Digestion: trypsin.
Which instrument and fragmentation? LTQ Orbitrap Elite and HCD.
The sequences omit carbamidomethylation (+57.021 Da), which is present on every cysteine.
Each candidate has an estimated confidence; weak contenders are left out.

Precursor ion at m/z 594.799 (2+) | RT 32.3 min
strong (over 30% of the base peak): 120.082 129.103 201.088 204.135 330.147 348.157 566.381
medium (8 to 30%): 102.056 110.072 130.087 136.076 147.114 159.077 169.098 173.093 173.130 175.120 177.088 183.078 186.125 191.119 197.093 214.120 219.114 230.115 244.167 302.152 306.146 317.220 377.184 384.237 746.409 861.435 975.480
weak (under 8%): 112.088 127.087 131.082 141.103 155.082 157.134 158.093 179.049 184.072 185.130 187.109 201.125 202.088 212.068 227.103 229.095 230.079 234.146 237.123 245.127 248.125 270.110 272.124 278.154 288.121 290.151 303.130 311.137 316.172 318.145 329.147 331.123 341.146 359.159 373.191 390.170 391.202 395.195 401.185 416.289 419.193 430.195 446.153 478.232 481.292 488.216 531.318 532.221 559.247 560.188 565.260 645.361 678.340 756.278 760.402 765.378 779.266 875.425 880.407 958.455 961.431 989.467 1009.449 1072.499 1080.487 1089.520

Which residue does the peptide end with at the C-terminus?
Lysine [K].

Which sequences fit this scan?
VNNDTNDVLGK (0.99)

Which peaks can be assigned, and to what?
y1-H2O (129.103) | y1-NH3 (130.087) | y1 (147.114) | a2 (186.125) | y2-NH3 (187.109) | b2-NH3 (197.093) | y2 (204.135) | b2 (214.120) | b3-NH3 (311.137) | y3 (317.220) | y4 (416.289) | y5 (531.318) | y6 (645.361) | y7 (746.409) | b7-NH3 (756.278) | y8 (861.435) | y9-NH3 (958.455) | y9 (975.480) | y10-NH3 (1072.499) | y10 (1089.520)

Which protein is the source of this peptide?
Mg(2+) transporter (MNR2, Q59UQ3), residues 728 to 738.

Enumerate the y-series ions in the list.
y1, y2, y3, y4, y5, y6, y7, y8, y9 and y10.